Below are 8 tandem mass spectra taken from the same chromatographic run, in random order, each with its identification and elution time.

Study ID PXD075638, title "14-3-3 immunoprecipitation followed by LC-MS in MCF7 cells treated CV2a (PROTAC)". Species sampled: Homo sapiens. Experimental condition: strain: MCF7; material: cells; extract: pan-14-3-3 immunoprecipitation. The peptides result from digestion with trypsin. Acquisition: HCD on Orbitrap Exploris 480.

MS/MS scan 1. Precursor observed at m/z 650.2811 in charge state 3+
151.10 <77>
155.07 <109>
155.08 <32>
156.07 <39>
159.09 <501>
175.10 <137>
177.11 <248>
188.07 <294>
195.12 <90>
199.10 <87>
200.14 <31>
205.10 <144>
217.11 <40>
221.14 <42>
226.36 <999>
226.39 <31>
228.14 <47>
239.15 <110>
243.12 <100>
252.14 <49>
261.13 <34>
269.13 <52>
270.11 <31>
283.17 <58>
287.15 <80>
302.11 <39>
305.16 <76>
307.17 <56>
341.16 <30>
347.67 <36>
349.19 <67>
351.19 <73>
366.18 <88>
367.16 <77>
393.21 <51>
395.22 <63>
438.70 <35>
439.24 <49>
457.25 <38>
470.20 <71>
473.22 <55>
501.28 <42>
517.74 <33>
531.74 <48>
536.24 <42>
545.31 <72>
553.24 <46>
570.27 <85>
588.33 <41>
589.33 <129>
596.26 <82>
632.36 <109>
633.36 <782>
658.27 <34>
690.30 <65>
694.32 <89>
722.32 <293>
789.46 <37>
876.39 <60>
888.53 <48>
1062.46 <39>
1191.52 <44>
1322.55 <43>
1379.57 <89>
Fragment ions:
* 205.10 = y1 +W
* 473.22 = y4 +PGN
* 570.27 = y5 +P
* 536.24 = b5
* 722.32 = b6 +W
* 876.39 = b8 +PG
* 438.70 = b8(2+)
* 1062.46 = b9 +W
* 531.74 = b9(2+)
* 1191.52 = b10 +E
* 596.26 = b10(2+)
* 1322.55 = b11 +M
* 1379.57 = b12 +G
* 690.30 = b12(2+)
* 302.11 = y2-17
* 553.24 = y5-17
* 694.32 = a6
* 252.14 = int. GPP
* 269.13 = int. PGN
* 341.16 = int. GWP
* 366.18 = int. PPGN
* 470.20 = int. PGWE
* 658.27 = int. PGWEMG
* 159.09 = W immonium
Likeliest peptide: HGHFGWPGWEMGPPGNW
Probability correct: 0.99
Alternative assignments: n/a
RT (min): 71.0

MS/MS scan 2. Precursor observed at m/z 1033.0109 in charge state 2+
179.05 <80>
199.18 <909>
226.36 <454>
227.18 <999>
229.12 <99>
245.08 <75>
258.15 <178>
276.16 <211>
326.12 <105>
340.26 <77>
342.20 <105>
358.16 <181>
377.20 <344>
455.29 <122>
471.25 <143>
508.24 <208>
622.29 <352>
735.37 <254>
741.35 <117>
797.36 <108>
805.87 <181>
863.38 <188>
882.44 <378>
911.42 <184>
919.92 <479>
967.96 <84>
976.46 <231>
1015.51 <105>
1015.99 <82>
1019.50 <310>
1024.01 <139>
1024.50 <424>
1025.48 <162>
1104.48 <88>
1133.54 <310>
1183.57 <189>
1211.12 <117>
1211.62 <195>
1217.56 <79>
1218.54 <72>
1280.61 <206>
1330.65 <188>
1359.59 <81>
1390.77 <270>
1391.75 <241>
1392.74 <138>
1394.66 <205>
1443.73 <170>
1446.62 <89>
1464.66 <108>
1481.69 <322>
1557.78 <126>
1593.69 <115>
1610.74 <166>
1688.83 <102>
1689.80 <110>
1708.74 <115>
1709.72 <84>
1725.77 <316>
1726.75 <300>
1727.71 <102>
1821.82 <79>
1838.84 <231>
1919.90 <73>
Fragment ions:
* 276.16 = y2 +EK
* 377.20 = y3 +T
* 508.24 = y4 +M
* 622.29 = y5 +N
* 735.37 = y6 +L
* 882.44 = y7 +F
* 1019.50 = y8 +H
* 1133.54 = y9 +N
* 1280.61 = y10 +F
* 1394.66 = y11 +N
* 1481.69 = y12 +S
* 741.35 = y12(2+)
* 1610.74 = y13 +E
* 805.87 = y13(2+)
* 1725.77 = y14 +D
* 863.38 = y14(2+)
* 1838.84 = y15 +L
* 919.92 = y15(2+)
* 976.46 = y16(2+) +L
* 227.18 = b2 +IL
* 340.26 = b3 +L
* 455.29 = b4 +D
* 1183.57 = b10
* 1330.65 = b11 +F
* 1443.73 = b12 +L
* 1557.78 = b13 +N
* 258.15 = y2-18
* 1464.66 = y12-17
* 1593.69 = y13-17
* 797.36 = y13-17(2+)
* 1708.74 = y14-17
* 1821.82 = y15-17
* 911.42 = y15-17(2+)
* 967.96 = y16-17(2+)
* 199.18 = a2
* 1024.50 = precursor-17(2+)
* 229.12 = int. LD
* 245.08 = int. DE
* 342.20 = int. LLD
* 358.16 = int. LDE
* 471.25 = int. LLDE
Likeliest peptide: ILLDESNFNHFLNMTEK
Probability correct: 0.99
Alternative assignments: n/a
RT (min): 70.6

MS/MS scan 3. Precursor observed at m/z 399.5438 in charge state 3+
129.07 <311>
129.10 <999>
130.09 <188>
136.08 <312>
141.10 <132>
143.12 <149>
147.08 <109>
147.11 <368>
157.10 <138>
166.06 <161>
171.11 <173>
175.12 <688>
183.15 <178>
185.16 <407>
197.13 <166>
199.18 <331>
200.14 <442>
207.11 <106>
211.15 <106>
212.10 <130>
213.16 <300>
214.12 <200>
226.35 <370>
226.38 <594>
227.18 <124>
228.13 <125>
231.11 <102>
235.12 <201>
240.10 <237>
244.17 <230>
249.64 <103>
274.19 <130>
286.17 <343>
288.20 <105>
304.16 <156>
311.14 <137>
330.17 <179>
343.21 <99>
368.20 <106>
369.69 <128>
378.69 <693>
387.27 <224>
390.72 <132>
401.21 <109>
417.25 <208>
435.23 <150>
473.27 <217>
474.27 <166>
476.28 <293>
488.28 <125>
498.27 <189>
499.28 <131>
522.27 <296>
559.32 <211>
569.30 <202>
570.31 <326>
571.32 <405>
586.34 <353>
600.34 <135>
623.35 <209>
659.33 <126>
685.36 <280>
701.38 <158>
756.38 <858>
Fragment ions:
* 175.12 = y1 +R
* 435.23 = y3 +PY
* 522.27 = y4 +S
* 659.33 = y5 +H
* 330.17 = y5(2+)
* 756.38 = y6 +P
* 378.69 = y6(2+)
* 214.12 = b3 +GGV
* 369.69 = y6-18(2+)
* 311.14 = b4-17
* 136.08 = Y immonium
Likeliest peptide: GGVNIPHSPYR
Probability correct: 0.99
Alternative assignments: n/a
RT (min): 25.2

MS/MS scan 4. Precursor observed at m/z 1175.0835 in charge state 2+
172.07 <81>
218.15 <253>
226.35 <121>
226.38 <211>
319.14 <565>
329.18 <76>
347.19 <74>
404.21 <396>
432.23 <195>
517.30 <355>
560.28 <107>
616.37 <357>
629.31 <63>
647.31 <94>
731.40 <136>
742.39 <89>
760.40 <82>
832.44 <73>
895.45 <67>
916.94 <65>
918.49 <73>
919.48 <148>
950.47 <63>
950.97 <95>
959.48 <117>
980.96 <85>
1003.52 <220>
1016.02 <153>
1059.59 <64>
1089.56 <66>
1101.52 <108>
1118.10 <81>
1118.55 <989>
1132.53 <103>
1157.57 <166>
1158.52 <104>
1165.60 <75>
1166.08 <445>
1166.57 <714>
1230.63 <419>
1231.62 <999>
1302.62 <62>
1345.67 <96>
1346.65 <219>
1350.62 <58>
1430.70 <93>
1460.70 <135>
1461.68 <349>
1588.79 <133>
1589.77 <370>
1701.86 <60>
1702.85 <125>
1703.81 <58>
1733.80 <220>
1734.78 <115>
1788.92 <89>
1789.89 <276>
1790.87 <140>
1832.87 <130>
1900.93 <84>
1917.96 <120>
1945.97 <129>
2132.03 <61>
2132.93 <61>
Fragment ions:
* 218.15 = y2 +AK
* 347.19 = y3 +E
* 404.21 = y4 +G
* 517.30 = y5 +L
* 616.37 = y6 +V
* 731.40 = y7 +N[+0.9840]
* 832.44 = y8 +T
* 919.48 = y9 +S
* 1231.62 = y12 +PSQ
* 1346.65 = y13 +D
* 1461.68 = y14 +D
* 1589.77 = y15 +K
* 1702.85 = y16 +L
* 1789.89 = y17 +S
* 895.45 = y17(2+)
* 1917.96 = y18 +Q
* 959.48 = y18(2+)
* 1016.02 = y19(2+) +I
* 1089.56 = y20(2+) +F
* 172.07 = b2 +NG
* 319.14 = b3 +F
* 432.23 = b4 +I
* 560.28 = b5 +Q
* 647.31 = b6 +S
* 760.40 = b7 +L
* 1003.52 = b9 +KD
* 1118.55 = b10 +D
* 1430.70 = b13 +PSQ
* 1733.80 = b16 +STN[+0.9840]
* 1832.87 = b17 +V
* 916.94 = b17(2+)
* 1945.97 = b18 +L
* 2132.03 = b20 +GE
* 329.18 = y3-18
* 1900.93 = y18-17
* 950.47 = y18-18(2+)
* 950.97 = y18-17(2+)
* 629.31 = b6-18
* 742.39 = b7-18
* 1101.52 = b10-17
* 1166.08 = precursor-18(2+)
* 1166.57 = precursor-17(2+)
Likeliest peptide: NGFIQSLKDDPSQSTN[+0.9840]VLGEAK
Probability correct: 0.99
Alternative assignments: n/a
RT (min): 52.8

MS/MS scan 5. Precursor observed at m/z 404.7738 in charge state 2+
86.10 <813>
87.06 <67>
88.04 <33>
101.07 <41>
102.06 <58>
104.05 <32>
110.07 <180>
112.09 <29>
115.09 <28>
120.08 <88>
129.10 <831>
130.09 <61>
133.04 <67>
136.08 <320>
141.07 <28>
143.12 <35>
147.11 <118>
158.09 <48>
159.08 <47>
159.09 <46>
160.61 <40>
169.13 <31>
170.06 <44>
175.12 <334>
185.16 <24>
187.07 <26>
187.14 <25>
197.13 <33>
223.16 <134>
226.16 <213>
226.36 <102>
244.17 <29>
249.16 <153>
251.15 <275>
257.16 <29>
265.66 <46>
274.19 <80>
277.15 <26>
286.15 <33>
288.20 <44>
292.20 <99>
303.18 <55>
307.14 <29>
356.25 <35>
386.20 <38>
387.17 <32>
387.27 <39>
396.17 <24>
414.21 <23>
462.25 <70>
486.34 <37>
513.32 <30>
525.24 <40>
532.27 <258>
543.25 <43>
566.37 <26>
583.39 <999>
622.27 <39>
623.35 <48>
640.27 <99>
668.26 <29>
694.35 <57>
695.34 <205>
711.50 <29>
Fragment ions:
* 175.12 = y1 +R
* 274.19 = y2 +V
* 387.27 = y3 +L
* 486.34 = y4 +V
* 583.39 = y5 +P
* 292.20 = y5(2+)
* 356.25 = y6(2+) +K
* 226.16 = b2 +PK
* 158.09 = y1-17
* 257.16 = y2-17
* 566.37 = y5-17
* 86.10 = L/I immonium
* 112.09 = R-17 immonium
Likeliest peptide: PKPVLVR
Probability correct: 0.99
Alternative assignments: n/a
RT (min): 18.8

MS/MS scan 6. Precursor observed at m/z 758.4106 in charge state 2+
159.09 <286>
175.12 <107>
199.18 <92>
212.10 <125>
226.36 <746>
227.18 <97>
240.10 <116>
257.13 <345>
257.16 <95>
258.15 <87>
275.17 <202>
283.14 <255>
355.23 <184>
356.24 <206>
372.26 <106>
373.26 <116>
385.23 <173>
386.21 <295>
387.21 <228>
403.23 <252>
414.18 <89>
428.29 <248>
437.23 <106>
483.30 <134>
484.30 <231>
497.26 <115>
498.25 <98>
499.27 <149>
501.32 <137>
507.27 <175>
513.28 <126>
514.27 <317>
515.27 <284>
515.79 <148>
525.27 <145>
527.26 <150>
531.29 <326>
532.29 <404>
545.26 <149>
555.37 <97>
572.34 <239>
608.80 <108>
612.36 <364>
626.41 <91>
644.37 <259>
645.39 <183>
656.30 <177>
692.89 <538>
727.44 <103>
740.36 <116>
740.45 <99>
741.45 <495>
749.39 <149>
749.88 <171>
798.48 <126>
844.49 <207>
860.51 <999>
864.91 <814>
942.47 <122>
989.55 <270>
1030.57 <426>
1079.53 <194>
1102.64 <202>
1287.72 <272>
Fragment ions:
* 555.37 = y5
* 626.41 = y6 +A
* 860.51 = y8 +PH
* 989.55 = y9 +E
* 1102.64 = y10 +L
* 1287.72 = y13 +GGA
* 644.37 = y13(2+)
* 692.89 = y14(2+) +P
* 414.18 = b5
* 527.26 = b6 +L
* 656.30 = b7 +E
* 499.27 = a6
* 749.39 = precursor-18(2+)
* 749.88 = precursor-17(2+)
* 212.10 = int. PGG
* 283.14 = int. PGGA
* 525.27 = int. PGGALE
Likeliest peptide: MPGGALEPHAGLRPL
Probability correct: 0.99
Alternative assignments: n/a
RT (min): 42.1

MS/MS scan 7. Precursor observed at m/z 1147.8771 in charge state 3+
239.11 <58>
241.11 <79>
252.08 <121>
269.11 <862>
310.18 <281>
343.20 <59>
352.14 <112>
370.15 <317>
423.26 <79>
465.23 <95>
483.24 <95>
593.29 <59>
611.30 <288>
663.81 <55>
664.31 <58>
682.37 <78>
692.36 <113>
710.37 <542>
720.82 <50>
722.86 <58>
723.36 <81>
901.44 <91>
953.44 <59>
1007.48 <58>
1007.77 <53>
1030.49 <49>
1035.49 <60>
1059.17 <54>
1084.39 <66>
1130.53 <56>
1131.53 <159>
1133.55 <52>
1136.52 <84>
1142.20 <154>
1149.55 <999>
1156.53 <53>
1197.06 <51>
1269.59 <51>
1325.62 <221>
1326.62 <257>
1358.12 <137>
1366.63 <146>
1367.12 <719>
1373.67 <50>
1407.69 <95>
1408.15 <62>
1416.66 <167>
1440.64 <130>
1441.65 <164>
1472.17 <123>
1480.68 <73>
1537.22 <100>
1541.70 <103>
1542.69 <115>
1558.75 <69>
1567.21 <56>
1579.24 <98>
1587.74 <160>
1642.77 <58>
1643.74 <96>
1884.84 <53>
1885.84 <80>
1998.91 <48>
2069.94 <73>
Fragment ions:
* 310.18 = y2 +YK
* 423.26 = y3 +I
* 901.44 = y7
* 1030.49 = y8 +E
* 1131.53 = y9 +T
* 1325.62 = y11 +GH
* 1440.64 = y12 +N[+0.9840]
* 720.82 = y12(2+)
* 1541.70 = y13 +T
* 1884.84 = y16 +NQT
* 1366.63 = y24(2+)
* 269.11 = b2 +MH
* 370.15 = b3 +T
* 483.24 = b4 +L
* 611.30 = b5 +Q
* 710.37 = b6 +V
* 1373.67 = b12
* 722.86 = b13(2+) +A
* 1358.12 = y24-17(2+)
* 352.14 = b3-18
* 465.23 = b4-18
* 593.29 = b5-18
* 692.36 = b6-18
* 241.11 = a2
* 682.37 = a6
* 1142.20 = precursor-17(3+)
* 239.11 = int. HT
* 343.20 = int. TLQ
* 664.31 = int. PENHSV
* 723.36 = b13(2+) 13C
* 1326.62 = y11 13C
* 1441.65 = y12 13C
* 1542.69 = y13 13C
* 1885.84 = y16 13C
Likeliest peptide: MHTLQVPENHSVALNQTTN[+0.9840]GHTESNNYIYK
Probability correct: 0.95
Alternative assignments: n/a
RT (min): 37.6

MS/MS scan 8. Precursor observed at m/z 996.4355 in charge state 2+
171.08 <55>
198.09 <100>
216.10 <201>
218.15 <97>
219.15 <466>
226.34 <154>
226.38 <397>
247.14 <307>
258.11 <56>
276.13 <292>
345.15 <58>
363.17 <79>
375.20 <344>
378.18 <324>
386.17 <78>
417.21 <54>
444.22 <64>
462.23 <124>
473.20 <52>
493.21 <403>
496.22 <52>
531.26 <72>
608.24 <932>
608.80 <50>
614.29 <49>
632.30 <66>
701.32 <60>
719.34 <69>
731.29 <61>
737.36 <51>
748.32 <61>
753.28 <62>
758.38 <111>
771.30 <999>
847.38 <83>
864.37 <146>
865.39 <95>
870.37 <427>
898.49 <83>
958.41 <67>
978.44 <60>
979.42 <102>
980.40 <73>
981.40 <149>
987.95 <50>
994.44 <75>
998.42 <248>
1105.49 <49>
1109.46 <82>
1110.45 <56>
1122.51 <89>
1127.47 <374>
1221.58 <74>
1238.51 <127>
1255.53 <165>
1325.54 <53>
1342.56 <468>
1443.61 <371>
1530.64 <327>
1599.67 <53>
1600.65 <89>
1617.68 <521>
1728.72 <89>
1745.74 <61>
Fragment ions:
* 218.15 = y2 +AK
* 378.18 = y3 +C[+57.0215]
* 493.21 = y4 +D
* 608.24 = y5 +N[+0.9840]
* 771.30 = y6 +Y
* 870.37 = y7 +V
* 998.42 = y8 +Q
* 1127.47 = y9 +E
* 1255.53 = y10 +Q
* 1342.56 = y11 +S
* 1443.61 = y12 +T
* 1530.64 = y13 +S
* 1617.68 = y14 +S
* 1745.74 = y15 +Q
* 247.14 = b2 +VF
* 375.20 = b3 +Q
* 462.23 = b4 +S
* 994.44 = b9
* 1122.51 = b10 +Q
* 1221.58 = b11 +V
* 981.40 = y8-17
* 1109.46 = y9-18
* 1110.45 = y9-17
* 1238.51 = y10-17
* 1325.54 = y11-17
* 1599.67 = y14-18
* 1600.65 = y14-17
* 1728.72 = y15-17
* 864.37 = y15-18(2+)
* 444.22 = b4-18
* 531.26 = b5-18
* 632.30 = b6-18
* 719.34 = b7-18
* 1105.49 = b10-17
* 219.15 = a2
* 198.09 = int. QS-18
* 216.10 = int. QS
* 258.11 = int. QE
* 276.13 = int. FQ
* 363.17 = int. FQS
* 386.17 = int. QEQ
* 473.20 = int. SQEQ
Likeliest peptide: VFQSSTSQEQVYN[+0.9840]DC[+57.0215]AK
Probability correct: 0.99
Alternative assignments: n/a
RT (min): 29.8